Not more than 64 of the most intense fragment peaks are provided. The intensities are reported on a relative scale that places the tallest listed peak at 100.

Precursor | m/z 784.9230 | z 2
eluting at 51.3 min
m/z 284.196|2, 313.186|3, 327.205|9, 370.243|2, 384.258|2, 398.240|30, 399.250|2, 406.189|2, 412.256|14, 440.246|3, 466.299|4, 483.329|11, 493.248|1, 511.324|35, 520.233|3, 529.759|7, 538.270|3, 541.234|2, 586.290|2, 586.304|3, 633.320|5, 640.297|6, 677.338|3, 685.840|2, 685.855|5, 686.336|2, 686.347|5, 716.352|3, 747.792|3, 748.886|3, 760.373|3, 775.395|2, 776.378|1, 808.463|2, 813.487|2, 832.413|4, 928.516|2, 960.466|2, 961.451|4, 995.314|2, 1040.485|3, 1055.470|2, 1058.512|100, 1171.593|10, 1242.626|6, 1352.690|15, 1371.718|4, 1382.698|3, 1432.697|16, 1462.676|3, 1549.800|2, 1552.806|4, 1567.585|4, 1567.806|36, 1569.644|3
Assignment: VVQALPEAQLNDSGK
Assignment confidence: secure
Alternatives: none
Molecular formula: C67H113N19O24 | Precursor error: +6.9 ppm | Share of listed intensity explained: 67% | Backbone bonds with an ion: 10 of 14 | Neutral mass: 1567.831 Da | Order not shown by the fragments: D12-K15
Interpreted peaks:
y4: 406.189
y5: 520.233
y6: 633.320
y8: 832.413
y9: 961.451
y10: 1058.512
y10²⁺: 529.759
y11: 1171.593
y11²⁺: 586.304
y12: 1242.626
y13²⁺: 685.855
b3: 327.205
b4: 398.240
b5: 511.324
b8: 808.463
y10-H2O: 1040.485
y13-H2O: 1352.690
y13-NH3²⁺: 677.338
a4: 370.243
a5: 483.329
int. QAL: 313.186
int. VQAL: 412.256

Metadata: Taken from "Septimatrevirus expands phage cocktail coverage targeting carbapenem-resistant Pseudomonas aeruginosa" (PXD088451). Proteins were digested with trypsin. The data come from timsTOF HT.